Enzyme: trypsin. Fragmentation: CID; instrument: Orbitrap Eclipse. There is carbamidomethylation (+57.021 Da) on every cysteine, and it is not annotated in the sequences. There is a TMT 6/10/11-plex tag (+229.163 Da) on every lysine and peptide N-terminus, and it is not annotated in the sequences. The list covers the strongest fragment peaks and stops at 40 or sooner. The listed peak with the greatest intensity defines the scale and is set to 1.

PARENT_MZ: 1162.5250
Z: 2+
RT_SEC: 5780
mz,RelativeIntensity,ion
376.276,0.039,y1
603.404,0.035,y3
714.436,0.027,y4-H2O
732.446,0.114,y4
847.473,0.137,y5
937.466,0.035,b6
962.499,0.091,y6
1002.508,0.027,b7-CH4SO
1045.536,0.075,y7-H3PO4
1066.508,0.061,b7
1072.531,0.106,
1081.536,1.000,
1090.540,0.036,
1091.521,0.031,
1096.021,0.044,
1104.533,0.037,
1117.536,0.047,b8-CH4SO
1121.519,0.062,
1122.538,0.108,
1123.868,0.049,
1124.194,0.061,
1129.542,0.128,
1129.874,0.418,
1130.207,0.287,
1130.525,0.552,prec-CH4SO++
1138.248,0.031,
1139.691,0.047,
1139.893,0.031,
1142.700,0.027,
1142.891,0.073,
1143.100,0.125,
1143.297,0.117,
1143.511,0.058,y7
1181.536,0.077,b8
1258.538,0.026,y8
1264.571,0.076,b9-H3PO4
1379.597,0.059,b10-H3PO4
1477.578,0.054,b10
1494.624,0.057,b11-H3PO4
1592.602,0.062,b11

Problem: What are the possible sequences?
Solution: GEM(ox)NFLEDT(ph)DDENLK (99%)

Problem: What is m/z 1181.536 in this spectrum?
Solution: That peak, m/z 1181.536, is b8: the first 8 residues (GEMNFLED), charge 1+.

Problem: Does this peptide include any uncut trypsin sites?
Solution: Zero.

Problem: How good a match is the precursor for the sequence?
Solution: A theoretical m/z of 1162.5239 puts the error at +0.9 ppm.